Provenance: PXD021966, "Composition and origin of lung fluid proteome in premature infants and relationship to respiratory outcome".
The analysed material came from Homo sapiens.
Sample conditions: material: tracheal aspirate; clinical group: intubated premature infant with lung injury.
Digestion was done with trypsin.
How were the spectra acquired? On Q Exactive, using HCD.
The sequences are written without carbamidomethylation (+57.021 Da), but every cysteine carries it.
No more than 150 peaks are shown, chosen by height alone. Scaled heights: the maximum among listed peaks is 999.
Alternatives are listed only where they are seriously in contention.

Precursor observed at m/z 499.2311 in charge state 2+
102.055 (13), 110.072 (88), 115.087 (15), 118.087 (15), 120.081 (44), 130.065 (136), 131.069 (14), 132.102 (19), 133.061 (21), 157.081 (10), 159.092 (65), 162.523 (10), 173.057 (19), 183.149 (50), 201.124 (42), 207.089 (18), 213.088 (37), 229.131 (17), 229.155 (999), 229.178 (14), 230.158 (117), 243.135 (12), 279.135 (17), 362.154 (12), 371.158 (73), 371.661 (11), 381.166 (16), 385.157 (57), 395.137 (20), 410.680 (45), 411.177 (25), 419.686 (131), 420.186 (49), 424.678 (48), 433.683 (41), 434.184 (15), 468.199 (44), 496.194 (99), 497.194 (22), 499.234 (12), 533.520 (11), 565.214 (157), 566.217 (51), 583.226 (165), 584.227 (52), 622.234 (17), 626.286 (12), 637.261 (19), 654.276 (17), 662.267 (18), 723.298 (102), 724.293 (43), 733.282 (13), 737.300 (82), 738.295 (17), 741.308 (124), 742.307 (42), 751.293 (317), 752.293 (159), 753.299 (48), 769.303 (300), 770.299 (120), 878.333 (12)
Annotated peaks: 132.102 (y1 +I); 229.155 (y2 +P); 173.057 (b2 +DG); 496.194 (b4 +WH); 583.226 (b5 +S); 769.303 (b6 +W); 385.157 (b6(2+)); 433.683 (b7(2+) +P); 565.214 (b5-18); 751.293 (b6-18); 424.678 (b7-18(2+)); 468.199 (a4); 741.308 (a6); 381.166 (internal GWH); 411.177 (internal WHS); 110.072 (Imm-H); 159.092 (Imm-W); 230.158 (y2 13C); 434.184 (b7(2+) 13C); 497.194 (b4 13C); 566.217 (b5-18 13C); 584.227 (b5 13C); 742.307 (a6 13C); 752.293 (b6-18 13C); 753.299 (b6-18 13C2)
Possible identities:
#1 DGWHSWPI, probability 95%
Modifications: none | Taxon: Homo sapiens | Neutral mass: 996.448 Da | Order not shown by the fragments: D1-G2, W3-H4